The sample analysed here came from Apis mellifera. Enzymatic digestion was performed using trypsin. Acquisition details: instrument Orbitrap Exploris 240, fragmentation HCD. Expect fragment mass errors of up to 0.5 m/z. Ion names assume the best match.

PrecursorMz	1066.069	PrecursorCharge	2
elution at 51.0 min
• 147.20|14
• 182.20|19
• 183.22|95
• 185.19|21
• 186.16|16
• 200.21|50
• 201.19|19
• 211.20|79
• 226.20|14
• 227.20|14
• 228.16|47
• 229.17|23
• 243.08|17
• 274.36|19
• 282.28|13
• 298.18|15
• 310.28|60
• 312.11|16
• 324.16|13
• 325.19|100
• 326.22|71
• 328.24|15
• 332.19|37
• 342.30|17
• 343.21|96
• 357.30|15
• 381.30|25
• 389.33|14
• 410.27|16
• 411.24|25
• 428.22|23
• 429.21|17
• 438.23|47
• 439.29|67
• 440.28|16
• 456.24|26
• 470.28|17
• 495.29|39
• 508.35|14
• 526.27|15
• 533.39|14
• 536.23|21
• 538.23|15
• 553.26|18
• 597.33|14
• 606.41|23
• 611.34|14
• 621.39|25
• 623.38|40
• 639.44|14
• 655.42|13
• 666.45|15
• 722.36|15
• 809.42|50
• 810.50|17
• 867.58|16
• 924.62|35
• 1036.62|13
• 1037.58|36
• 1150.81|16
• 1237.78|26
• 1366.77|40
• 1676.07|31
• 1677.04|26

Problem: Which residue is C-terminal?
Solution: Lysine, symbol K.

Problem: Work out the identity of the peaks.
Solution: y1 at 147.20, y2 at 310.28, y3 at 381.30, y4 at 495.29, y5 at 623.38, y6 at 722.36, y7 at 809.42, y8 at 924.62, y9 at 1037.58, y10 at 1150.81, y11 at 1237.78, y12 at 1366.77, y15 at 1676.07, b2 at 228.16, b3 at 343.21, b4 at 456.24, b5 at 553.26, b6 at 666.45, y5-NH3 at 606.41, b2-NH3 at 211.20, b3-H2O at 325.19, b4-H2O at 438.23, b4-NH3 at 439.29, b5-NH3 at 536.23, a2 at 200.21, a4 at 428.22, b4-NH3 isotope at 440.28, y7 isotope at 810.50, y15 isotope at 1677.04

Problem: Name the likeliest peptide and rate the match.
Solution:
  QVDLPLVESLLDSVQNAYK - 99%

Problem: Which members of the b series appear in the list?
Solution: b2, b3, b4, b5 and b6.

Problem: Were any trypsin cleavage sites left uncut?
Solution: Zero missed sites.

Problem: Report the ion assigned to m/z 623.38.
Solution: At m/z 623.38 the ion is y5, which denotes the last 5 residues (QNAYK), charge 1+.